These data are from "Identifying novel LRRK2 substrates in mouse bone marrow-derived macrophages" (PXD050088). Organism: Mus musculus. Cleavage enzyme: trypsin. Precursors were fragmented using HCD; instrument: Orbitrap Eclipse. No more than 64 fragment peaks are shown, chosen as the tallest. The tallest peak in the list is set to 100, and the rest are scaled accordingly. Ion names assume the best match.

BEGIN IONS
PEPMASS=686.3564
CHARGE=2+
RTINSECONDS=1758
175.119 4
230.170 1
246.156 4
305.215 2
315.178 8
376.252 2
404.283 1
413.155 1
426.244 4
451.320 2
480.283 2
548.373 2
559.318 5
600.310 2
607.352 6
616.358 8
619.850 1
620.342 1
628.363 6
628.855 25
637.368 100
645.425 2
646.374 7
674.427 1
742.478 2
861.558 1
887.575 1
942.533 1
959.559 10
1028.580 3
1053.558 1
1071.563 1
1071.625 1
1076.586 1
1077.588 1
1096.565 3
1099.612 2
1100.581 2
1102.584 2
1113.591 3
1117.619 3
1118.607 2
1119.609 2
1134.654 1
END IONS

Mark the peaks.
[(175.12, "y_1 +R"), (246.16, "y_2 +A"), (413.16, "y_3 +S[Phospho]"), (404.28, "b_1 +[TMTpro]-V"), (674.43, "b_3 +NR"), (959.56, "b_6 +GLD"), (480.28, "b_6^2+"), (315.18, "y_3-H3PO4"), (600.31, "y_6-H3PO4"), (942.53, "b_6-NH3"), (1028.58, "b_7-H3PO4"), (1099.61, "b_8-H3PO4"), (637.37, "prec-H3PO4^2+"), (305.22, "tag ion")]

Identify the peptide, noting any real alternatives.
[TMTpro]-VNRGLDS[Phospho]AR, probability 0.99

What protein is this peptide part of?
Coronin-1A (Coro1a, O89053), residues 406 to 414.